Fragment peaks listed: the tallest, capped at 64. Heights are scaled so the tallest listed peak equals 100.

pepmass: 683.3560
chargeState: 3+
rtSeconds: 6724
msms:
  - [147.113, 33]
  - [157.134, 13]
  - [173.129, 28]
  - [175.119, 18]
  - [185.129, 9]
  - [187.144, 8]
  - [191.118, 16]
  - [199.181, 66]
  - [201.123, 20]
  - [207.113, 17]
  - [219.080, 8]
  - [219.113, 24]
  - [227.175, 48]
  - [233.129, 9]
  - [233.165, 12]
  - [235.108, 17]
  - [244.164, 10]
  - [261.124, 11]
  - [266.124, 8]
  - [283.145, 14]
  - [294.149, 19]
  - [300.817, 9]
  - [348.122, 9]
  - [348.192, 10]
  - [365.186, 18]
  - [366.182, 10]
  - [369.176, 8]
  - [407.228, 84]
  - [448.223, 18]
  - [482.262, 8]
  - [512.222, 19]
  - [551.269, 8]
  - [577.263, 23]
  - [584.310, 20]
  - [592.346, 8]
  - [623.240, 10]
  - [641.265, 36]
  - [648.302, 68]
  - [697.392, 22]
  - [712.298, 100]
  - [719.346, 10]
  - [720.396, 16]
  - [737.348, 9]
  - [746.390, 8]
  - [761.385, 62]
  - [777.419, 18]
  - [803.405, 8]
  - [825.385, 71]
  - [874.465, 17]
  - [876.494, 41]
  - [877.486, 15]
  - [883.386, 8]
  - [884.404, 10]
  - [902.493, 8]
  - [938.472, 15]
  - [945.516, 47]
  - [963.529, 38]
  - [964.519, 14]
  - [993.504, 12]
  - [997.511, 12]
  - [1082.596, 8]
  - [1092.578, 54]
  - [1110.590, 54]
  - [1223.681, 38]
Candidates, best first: {"LLVEHQGVSFLLAEM[+15.9949]AM[+15.9949]K": "confident"}
Modifications: oxidation on M15 and oxidation on M17 | Chemical formula: C91H150N22O27S2 | Calculated mass: 2047.0482 Da | Precursor mass error: -1.0 ppm | Intensity explained: 69% | Backbone bonds with an ion: 14 of 17 | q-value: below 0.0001 | Protein match: Medium-chain specific acyl-CoA dehydrogenase, mitochondrial (Acadm, P08503) | Location: 312-329 | Species: Rattus norvegicus | Order not fixed by the main ion series: V3-H5
Explained peaks: 147.113: y1; 157.134: LA-CO internal; 185.129: LA internal; 199.181: a2; 207.113: SF-CO internal; 219.080: M[+15.9949]A internal; 227.175: b2; 235.108: SF internal; 266.124: HQ internal; 294.149: y2; 348.122: AEM[+15.9949] internal; 348.192: SFL internal; 365.186: y3; 448.223: y4-CH4SO; 482.262: b9^2; 512.222: y4; 577.263: y5-CH4SO; 592.346: b5; 641.265: y5; 648.302: y6-CH4SO; 712.298: y6; 720.396: b6; 761.385: y7-CH4SO; 777.419: b7; 825.385: y7; 874.465: y8-CH4SO; 876.494: b8; 938.472: y8; 945.516: b9-H2O; 963.529: b9; 1082.596: a10; 1092.578: b10-H2O; 1110.590: b10; 1223.681: b11

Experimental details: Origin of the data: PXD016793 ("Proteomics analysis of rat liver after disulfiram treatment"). The sample derives from Rattus norvegicus. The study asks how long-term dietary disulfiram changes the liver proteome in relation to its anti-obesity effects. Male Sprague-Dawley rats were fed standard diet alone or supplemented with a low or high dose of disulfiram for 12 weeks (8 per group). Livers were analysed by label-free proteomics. Sample details: strain: Sprague-Dawley; material: liver; treatment: none (standard diet alone); dose: 0 mg/kg body weight; medium: standard diet; time: 12 weeks. Protease used: trypsin. The peptide ions were fragmented by HCD; the mass spectrometer was Q Exactive.